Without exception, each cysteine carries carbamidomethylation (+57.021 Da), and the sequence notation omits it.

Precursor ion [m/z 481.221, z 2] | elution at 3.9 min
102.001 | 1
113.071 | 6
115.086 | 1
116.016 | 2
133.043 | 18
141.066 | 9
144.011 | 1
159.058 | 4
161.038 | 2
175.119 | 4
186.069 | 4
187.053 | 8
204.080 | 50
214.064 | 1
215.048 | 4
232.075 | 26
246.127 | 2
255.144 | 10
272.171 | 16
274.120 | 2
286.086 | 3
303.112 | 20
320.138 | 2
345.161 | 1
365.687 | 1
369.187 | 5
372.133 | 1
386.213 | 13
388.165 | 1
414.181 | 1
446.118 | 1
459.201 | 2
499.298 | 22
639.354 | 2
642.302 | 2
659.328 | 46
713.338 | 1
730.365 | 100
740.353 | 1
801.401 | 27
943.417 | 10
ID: CAAGLCGPR
Est. probability: 99%
Next best: n/a
Modified residues: only the fixed ones; Molecular formula: C37H64N14O12S2; Cleavages seen: 5 of 8; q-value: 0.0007; Measured neutral mass: 960.427 Da; Residues the ladder does not order: G4-G7
Peak labels:
  175.119 y1
  272.171 y2
  659.328 y6
  730.365 y7
  365.687 y7++
  801.401 y8
  232.075 b2
  303.112 b3
  255.144 y2-NH3
  642.302 y6-NH3
  713.338 y7-NH3
  214.064 b2-H2O
  133.043 a1
  204.080 a2
  246.127 int LC-CO
  274.120 int LC
  388.165 int GLCG

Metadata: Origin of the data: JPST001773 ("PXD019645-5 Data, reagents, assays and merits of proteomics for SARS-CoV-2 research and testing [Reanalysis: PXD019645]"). Cleavage enzyme: trypsin. The instrument in this experiment was Orbitrap Fusion Lumos.